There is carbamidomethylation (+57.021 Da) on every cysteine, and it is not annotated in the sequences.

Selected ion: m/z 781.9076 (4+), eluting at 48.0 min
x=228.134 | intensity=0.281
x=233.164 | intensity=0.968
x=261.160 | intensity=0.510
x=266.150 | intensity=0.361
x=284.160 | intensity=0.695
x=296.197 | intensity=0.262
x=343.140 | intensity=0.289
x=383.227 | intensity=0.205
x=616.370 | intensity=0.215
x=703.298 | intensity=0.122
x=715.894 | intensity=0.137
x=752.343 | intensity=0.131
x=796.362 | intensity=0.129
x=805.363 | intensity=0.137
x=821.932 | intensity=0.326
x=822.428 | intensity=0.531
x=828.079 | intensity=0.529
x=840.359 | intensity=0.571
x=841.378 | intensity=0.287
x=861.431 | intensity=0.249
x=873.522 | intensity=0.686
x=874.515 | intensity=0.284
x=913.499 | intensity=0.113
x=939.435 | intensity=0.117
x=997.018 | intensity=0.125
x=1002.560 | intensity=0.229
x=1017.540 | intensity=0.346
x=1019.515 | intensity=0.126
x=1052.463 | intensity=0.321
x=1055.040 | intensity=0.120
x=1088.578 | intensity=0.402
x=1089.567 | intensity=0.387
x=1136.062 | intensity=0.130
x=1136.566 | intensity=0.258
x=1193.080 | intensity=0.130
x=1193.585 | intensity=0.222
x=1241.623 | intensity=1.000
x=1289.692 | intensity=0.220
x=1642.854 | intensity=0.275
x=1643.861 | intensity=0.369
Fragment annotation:
y7: 873.522
y8: 1002.560
y11 2+: 715.894
y13: 1642.854
y13 2+: 821.932
y16 2+: 997.018
y18 2+: 1136.062
y19 2+: 1193.080
y20 2+: 1241.623
y20 3+: 828.079
b2: 261.160
b9: 1017.540
a2: 233.164
int. SPV-H2O: 266.150
int. SPV: 284.160
int. PVV: 296.197
int. SPVV: 383.227
y13 2+ isotope: 822.428
y18 2+ isotope: 1136.566
y19 2+ isotope: 1193.585
y13 isotope: 1643.861
Proposed peptide: FLSPVVPNYDNVHPN(deam)YHKEPFLQQLK
Confidence: 85%
Mods: deamidation on N15
Formula: C147H214N36O40
Monoisotopic mass: 3123.5818 Da
Precursor mass error: +6.2 ppm
Explained intensity: 65%
Bonds covered: 10 of 25
Neutral mass: 3123.601 Da

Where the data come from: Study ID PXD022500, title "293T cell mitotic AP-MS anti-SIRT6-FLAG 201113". Sample from Homo sapiens. enzyme=trypsin. The peptide ions were fragmented by HCD; the mass spectrometer was Q Exactive HF.